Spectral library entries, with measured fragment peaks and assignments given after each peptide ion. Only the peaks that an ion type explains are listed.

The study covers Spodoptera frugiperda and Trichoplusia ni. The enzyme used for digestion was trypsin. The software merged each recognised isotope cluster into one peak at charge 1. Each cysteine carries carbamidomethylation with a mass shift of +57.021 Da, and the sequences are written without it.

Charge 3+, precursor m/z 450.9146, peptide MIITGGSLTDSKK
129.102 35 y1-H2O
147.113 12 y1
217.137 100 a2
245.130 8 b2
477.266 10 y4
497.270 13 y10^2
578.317 28 y5
691.394 10 y6
892.482 70 y9
993.523 47 y10
Assignment confidence: 0.99